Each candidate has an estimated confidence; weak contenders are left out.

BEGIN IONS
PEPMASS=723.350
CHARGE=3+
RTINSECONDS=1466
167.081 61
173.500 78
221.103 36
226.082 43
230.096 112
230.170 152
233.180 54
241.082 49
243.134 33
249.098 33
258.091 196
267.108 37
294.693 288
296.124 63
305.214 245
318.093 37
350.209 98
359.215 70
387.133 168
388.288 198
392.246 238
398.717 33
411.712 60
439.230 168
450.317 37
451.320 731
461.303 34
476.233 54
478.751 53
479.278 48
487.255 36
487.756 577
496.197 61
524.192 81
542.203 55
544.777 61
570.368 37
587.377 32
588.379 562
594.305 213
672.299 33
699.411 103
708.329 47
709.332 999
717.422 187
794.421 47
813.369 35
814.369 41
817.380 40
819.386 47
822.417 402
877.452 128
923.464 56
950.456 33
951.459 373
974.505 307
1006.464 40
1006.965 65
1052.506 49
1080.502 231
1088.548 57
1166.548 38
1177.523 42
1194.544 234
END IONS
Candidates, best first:
* (tmtpro)-SSDDLEENPC(cam)EHK(tmtpro) | 99%
Calculated mass: 2167.0349 Da; Explained intensity: 83%; Order not fixed by the main ion series: none
Annotated peaks: int(PC(cam)-CO) 230.096, int(LE) 243.134, int(EH-H2O) 249.098, int(PC(cam)) 258.091, int(EH) 267.108, y2++ 294.693, whole tag 305.214, int(SDD) 318.093, y3-H2O++ 350.209, y3++ 359.215, int(PC(cam)E) 387.133, b1+ 392.246, y4++ 439.230, y1+ 451.320, y5-H2O++ 478.751, b2+ 479.278, y5++ 487.756, int(PC(cam)EH) 524.192, y6++ 544.777, y2-H2O+ 570.368, y2+ 588.379, b3+ 594.305, y3-H2O+ 699.411, b4+ 709.332, y3+ 717.422, a5+ 794.421, b5+ 822.417, y4+ 877.452, a6+ 923.464, b6+ 951.459, y5+ 974.505, a7+ 1052.506, b7+ 1080.502, y6+ 1088.548, a8+ 1166.548, b8-NH3+ 1177.523, b8+ 1194.544

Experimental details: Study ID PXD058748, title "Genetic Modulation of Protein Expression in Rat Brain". Species sampled: Rattus norvegicus. Proteolysis was carried out with trypsin. Spectra were acquired by HCD fragmentation; the instrument was Orbitrap Fusion.